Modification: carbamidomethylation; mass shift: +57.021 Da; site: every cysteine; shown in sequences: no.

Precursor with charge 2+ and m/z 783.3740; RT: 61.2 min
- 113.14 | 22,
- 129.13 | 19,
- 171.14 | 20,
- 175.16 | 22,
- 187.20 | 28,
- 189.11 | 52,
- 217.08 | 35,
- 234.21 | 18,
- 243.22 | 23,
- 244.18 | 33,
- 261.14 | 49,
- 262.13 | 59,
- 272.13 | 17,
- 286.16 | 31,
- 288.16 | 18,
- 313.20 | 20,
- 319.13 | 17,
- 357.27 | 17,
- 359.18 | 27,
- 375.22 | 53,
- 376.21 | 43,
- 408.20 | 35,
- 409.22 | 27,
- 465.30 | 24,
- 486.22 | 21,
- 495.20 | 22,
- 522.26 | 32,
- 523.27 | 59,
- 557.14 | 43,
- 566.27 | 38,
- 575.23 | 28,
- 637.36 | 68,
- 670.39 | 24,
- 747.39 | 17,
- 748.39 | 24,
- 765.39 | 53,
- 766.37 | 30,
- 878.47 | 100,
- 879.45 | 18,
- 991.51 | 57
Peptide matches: {"SEDDGAILQATNGFK": "very strong, 99%"}
Formula: C66H104N18O26
Mass error: -2.2 ppm
Share of listed intensity explained: 47%
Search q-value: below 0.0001
Observed mass: 1564.733 Da
Residues whose order the peaks leave open: S1-E2, D3-A6, N12-K15
Peak assignments: 129.13 [y(1)-H2O+], 189.11 [a(2)+], 217.08 [b(2)+], 465.30 [y(4)+], 486.22 [b(5)-H2O+], 557.14 [b(6)-H2O+], 566.27 [y(5)+], 575.23 [b(6)+], 637.36 [y(6)+], 747.39 [y(7)-H2O+], 748.39 [y(7)-NH3+], 765.39 [y(7)+], 766.37 [y(7)+ isotope], 878.47 [y(8)+], 879.45 [y(8)+ isotope], 991.51 [y(9)+]

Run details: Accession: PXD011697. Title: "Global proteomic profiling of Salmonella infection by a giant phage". Sample: Salmonella phage SPN3US. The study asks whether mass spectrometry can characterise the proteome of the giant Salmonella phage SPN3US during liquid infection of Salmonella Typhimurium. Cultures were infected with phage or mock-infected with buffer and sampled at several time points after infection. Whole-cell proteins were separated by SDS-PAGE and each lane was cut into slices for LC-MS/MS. The sample: material: cells; medium: M9CA medium with glucose. The peptides result from digestion with trypsin. Tandem mass spectra were obtained on Orbitrap Fusion Lumos. Fragment masses are of low resolution, good to about 0.5 m/z.